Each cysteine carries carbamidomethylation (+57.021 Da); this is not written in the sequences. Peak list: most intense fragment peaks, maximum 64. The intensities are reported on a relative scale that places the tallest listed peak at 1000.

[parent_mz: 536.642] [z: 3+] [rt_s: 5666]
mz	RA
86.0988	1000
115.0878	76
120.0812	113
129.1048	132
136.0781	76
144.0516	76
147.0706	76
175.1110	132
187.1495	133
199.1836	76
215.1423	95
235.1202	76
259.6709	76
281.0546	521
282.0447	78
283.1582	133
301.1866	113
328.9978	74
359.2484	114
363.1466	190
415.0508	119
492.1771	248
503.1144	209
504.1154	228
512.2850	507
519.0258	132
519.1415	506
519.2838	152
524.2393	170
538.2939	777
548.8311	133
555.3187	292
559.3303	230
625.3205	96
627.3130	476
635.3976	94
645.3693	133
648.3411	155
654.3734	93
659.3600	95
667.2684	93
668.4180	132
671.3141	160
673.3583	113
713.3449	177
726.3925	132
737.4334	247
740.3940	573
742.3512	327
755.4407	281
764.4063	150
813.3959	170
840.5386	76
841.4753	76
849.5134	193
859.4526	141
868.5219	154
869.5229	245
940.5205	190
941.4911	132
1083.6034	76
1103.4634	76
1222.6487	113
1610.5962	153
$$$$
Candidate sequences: {"GLRDIISILDPNPGK": "99%"}
Share of listed intensity explained: 42%
Backbone bonds with an ion: 7 of 14
Neutral mass: 1606.904 Da
Residues whose order the peaks leave open: G1-I5, P11-N12, P13-K15
Ion assignments:
86.0988 → imm. L/I
301.1866 → y3
512.2850 → y5
538.2939 → b5-NH3
548.8311 → b10^2
555.3187 → b5
627.3130 → y6
645.3693 → b12-H2O^2
654.3734 → b12^2
668.4180 → b6
737.4334 → b7-H2O
740.3940 → y7
755.4407 → b7
840.5386 → a8
868.5219 → b8
940.5205 → y9

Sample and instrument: The biological source of the sample is Pseudomonas fluorescens. Sample details: material: cells; medium: BHI broth; time: 24 h growth; extract: whole-cell lysate, tryptic digest. The proteins underwent trypsin digestion. Spectra from TripleTOF 6600.